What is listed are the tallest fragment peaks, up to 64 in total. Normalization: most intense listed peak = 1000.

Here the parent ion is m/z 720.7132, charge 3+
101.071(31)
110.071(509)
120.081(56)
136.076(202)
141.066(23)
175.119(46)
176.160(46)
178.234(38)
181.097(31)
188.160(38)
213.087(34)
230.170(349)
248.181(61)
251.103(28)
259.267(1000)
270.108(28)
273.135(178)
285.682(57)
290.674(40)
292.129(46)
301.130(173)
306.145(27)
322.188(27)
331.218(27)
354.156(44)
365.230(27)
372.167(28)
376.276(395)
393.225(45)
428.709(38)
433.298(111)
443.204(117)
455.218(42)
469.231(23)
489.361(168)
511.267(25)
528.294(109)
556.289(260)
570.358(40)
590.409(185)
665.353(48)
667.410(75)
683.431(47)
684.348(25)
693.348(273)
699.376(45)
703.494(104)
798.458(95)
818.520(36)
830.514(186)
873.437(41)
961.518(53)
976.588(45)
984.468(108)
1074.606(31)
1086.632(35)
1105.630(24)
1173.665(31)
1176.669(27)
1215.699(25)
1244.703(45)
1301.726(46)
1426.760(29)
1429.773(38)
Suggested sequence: HYAALHYQAEGTDLTIK(tmt)
Est. probability: 99%
Elemental formula: C95[13C]4H151N24[15N]O29
Calculated monoisotopic mass: 2159.1214 Da
Precursor mass error: -1.7 ppm
Matched intensity: 57%
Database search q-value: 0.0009
Protein: Aminopeptidase AmpS (ampS, P39762)
Protein's organism: Bacillus subtilis
Neutral mass: 2159.118 Da
Peak identities: 376.276 -> y1; 489.361 -> y2; 590.409 -> y3; 703.494 -> y4; 818.520 -> y5; 976.588 -> y7; 1105.630 -> y8; 1176.669 -> y9; 301.130 -> b2; 372.167 -> b3; 443.204 -> b4; 556.289 -> b5; 693.348 -> b6; 428.709 -> b7^2; 984.468 -> b8; 354.156 -> b3-H2O; 273.135 -> a2; 528.294 -> a5; 665.353 -> a6; 292.129 -> YQ internal; 306.145 -> YAA internal; 322.188 -> ALH internal; 393.225 -> AALH internal; 101.071 -> immonium Q; 110.071 -> immonium H; 136.076 -> immonium Y; 230.170 -> tag ion

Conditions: The sample derives from Bacillus subtilis PY79. Recorded for this sample: strain: PY79; material: mature spores; extract: high pH reversed-phase peptide fraction; fraction: 2. Peptides were produced with trypsin as the protease. What were the spectra measured on? Orbitrap Fusion.